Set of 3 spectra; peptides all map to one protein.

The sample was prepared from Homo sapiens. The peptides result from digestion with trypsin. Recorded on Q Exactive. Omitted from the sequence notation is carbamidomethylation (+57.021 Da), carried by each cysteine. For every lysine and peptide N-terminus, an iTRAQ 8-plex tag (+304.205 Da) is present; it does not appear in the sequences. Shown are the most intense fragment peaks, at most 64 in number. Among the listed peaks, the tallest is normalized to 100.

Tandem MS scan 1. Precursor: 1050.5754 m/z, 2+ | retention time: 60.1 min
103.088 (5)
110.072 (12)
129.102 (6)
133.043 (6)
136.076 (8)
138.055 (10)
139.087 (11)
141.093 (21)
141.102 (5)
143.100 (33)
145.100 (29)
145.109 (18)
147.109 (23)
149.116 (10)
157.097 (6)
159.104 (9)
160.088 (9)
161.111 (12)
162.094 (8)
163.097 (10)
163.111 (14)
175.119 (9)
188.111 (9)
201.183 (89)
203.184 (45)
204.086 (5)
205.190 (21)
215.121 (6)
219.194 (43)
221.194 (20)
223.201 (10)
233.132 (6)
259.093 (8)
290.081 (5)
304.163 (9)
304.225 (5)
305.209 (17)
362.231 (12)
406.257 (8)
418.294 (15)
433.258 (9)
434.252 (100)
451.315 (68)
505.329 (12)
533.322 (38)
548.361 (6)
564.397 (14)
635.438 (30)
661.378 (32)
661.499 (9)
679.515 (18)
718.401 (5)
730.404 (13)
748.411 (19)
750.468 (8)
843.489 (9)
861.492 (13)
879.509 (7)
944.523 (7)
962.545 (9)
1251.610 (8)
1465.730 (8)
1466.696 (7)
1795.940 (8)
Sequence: Q[+0.9840]VQSLTCEVDALK
Est. probability: 99%
Fragment ions: 133.043 [imm(C(cam))]; 305.209 [tag ion]; 406.257 [a1]; 434.252 [b1]; 451.315 [y1]; 505.329 [a2]; 533.322 [b2]; 564.397 [y2]; 635.438 [y3]; 661.378 [b3]; 730.404 [b4-H2O]; 748.411 [b4]; 750.468 [y4]; 843.489 [b5-H2O]; 861.492 [b5]; 944.523 [b6-H2O]; 962.545 [b6]; 1251.610 [b8]

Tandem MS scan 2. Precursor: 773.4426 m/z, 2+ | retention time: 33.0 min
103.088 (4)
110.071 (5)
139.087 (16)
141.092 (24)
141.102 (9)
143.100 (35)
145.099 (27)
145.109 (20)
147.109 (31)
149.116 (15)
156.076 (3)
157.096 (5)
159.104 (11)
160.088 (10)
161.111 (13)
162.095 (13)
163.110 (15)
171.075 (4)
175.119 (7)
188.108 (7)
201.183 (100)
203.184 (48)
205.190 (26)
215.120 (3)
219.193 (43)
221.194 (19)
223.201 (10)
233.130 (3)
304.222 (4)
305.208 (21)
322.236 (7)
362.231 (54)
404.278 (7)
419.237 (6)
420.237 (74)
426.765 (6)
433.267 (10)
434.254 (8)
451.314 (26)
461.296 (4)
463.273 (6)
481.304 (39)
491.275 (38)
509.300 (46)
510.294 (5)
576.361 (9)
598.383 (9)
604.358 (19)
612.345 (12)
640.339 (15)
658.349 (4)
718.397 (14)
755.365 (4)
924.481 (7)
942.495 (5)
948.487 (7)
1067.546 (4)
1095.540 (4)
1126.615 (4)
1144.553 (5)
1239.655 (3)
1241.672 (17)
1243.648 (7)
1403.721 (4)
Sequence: DAINTEFK
Est. probability: 99%
Fragment ions: 305.208 [tag ion]; 420.237 [b1]; 451.314 [y1]; 463.273 [a2]; 491.275 [b2]; 576.361 [a3]; 598.383 [y2]; 604.358 [b3]; 718.397 [b4]; 948.487 [b6]

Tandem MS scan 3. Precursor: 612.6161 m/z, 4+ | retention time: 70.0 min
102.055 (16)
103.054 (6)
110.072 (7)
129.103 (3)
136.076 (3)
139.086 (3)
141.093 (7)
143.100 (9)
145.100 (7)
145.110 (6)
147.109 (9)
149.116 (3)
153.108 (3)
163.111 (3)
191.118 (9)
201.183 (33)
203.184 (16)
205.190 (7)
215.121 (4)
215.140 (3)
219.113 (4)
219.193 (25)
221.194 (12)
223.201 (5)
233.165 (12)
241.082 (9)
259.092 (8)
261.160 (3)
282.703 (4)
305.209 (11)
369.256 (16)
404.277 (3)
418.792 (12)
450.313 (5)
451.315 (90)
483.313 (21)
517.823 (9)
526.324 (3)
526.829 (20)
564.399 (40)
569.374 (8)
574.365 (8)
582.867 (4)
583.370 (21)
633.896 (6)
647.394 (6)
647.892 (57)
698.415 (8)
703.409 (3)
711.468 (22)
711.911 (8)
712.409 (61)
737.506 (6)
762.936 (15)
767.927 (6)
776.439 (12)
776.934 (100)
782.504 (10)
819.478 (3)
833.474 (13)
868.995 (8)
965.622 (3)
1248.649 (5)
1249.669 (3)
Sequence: KVESLQ[+0.9840]EEIAFLK
Est. probability: 98%
Fragment ions: 102.055 [imm(E)]; 191.118 [internal AF-CO]; 219.113 [internal AF]; 233.165 [internal FL-CO]; 241.082 [internal Q[+0.9840]E-H2O]; 259.092 [internal Q[+0.9840]E]; 261.160 [internal FL]; 282.703 [y2++]; 305.209 [tag ion]; 369.256 [b1++]; 418.792 [b2++]; 451.315 [y1]; 483.313 [b3++]; 517.823 [b4-H2O++]; 526.829 [b4++]; 564.399 [y2]; 574.365 [b5-H2O++]; 583.370 [b5++]; 647.892 [b6++]; 703.409 [b7-H2O++]; 711.468 [y3]; 712.409 [b7++]; 737.506 [b1]; 767.927 [b8-H2O++]; 776.934 [b8++]; 782.504 [y4]; 833.474 [b9++]; 868.995 [b10++]; 965.622 [b3]

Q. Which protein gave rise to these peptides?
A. Vimentin (VIM, P08670).

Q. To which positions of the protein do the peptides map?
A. DAINTEFK (90-97), KVESLQEEIAFLK (223-235), QVQSLTCEVDALK (322-334).

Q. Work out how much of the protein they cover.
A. 34 of 466 residues, which is 7%.